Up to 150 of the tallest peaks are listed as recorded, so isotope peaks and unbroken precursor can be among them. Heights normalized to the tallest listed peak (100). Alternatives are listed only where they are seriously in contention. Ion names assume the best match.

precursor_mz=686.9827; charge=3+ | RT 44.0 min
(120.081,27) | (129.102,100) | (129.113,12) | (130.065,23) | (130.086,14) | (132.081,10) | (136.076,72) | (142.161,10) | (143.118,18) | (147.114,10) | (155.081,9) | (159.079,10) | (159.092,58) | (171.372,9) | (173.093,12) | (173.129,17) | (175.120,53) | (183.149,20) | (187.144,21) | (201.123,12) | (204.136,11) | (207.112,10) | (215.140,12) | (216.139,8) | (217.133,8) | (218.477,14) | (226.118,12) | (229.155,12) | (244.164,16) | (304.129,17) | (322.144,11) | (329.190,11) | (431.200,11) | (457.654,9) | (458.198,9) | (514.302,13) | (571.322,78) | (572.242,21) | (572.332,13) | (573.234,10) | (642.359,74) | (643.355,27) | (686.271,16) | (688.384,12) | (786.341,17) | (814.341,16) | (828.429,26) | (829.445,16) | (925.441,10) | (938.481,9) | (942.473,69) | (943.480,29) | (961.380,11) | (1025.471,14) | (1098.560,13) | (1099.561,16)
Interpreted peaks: 129.113 -> immonium R; 155.081 -> int(GP); 159.092 -> immonium W; 175.120 -> y1; 226.118 -> int(AGP); 458.198 -> b4; 514.302 -> y4; 571.322 -> y5; 572.242 -> b5; 642.359 -> y6; 814.341 -> b7; 828.429 -> y7; 925.441 -> y8-NH3; 942.473 -> y8; 943.480 -> y8 iso1; 961.380 -> b8; 1098.560 -> y10; 1099.561 -> y10 iso1
Proposed peptides:
1) DRDANNQM(ox)GVNWAGPIER, very strong, 99%
Elemental formula: C84H131N29O30S; Share of listed intensity explained: 44%; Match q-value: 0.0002; Source protein: Glycosyl hydrolase, putative (AFUA_2G00680, Q4WIT8); Residues: 338-355

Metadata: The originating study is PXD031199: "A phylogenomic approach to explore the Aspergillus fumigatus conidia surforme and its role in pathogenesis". The sample: material: conidial surface peptides (trypsin shaving); medium: potato dextrose agar. Digestion: trypsin. Note that the instrument was Q Exactive HF.